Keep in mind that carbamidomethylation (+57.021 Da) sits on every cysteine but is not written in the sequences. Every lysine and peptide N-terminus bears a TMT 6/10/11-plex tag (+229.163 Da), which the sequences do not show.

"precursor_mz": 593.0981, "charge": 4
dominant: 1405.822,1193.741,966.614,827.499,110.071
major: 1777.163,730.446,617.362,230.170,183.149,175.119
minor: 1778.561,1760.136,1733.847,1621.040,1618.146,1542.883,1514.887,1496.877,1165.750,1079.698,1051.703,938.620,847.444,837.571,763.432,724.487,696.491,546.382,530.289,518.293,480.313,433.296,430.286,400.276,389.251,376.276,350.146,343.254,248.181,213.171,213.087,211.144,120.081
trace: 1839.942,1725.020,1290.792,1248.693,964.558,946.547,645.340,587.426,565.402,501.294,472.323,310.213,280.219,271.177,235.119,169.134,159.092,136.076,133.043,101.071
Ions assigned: y1 +R = 175.119; y3 +TL = 389.251; y4 +E = 518.293; y5 +V = 617.362; y6 +I = 730.446; y7 +P = 827.499; y8 +H = 964.558; b1 +K = 587.426; b2 +H = 724.487; b3 +L = 837.571; b4 +E = 966.614; b5 +I = 1079.698; b6 +N = 1193.741; b7 +P = 1290.792; b8 +D = 1405.822; b9 +H = 1542.883; y2-NH3 = 271.177; y8-H2O = 946.547; b9-NH3++ = 763.432; a2 = 696.491; a4 = 938.620; a5 = 1051.703; a6 = 1165.750; a9 = 1514.887; internal-PI-CO = 183.149; internal-PI = 211.144; internal-PD = 213.087; internal-HP = 235.119; internal-PIV = 310.213; internal-PDH = 350.146; Imm-H = 110.071; tag ion = 230.170
Sequences that fit:
1. KHLEINPDHPIVETLR (99%)
Formula: C101[13C]8H179N27[15N]2O29 | Calculated mass: 2368.3633 Da | Mass error: +0.0 ppm | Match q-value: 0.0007 | Protein: Heat shock protein HSP 90-beta (HSP90AB1, P08238) | Measured neutral mass: 2368.363 Da

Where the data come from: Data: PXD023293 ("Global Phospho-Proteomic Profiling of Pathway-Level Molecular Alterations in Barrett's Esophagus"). Species sampled: Homo sapiens. Sample conditions: material: esophageal biopsy; multiplexed: Barrett's esophagus, paired adjacent normal and non-Barrett's control biopsies. Digestion enzyme: trypsin. Acquisition instrument: Q Exactive HF-X. Charge deconvolution was applied to those fragments whose charge was readable.